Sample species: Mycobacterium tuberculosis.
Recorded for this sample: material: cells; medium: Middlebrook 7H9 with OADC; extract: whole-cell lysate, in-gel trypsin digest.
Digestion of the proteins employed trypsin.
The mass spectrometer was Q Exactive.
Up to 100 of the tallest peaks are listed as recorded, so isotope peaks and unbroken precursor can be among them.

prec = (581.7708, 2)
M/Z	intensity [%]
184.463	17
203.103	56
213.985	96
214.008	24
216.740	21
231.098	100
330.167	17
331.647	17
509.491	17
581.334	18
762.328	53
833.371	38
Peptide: TEVAGSDGAEAR
Confidence: high
Modifications: none | Calculated monoisotopic mass: 1161.5262 Da | Mass error: +0.7 ppm | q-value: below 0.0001 | Protein: 3-hydroxyacyl-thioester dehydratase Y (htdY, I6YBZ8) | Organism: Mycobacterium tuberculosis | Precursor neutral mass: 1161.527 Da
Interpreted peaks: 203.103: a2+; 231.098: b2+; 330.167: b3+; 762.328: y8+; 833.371: y9+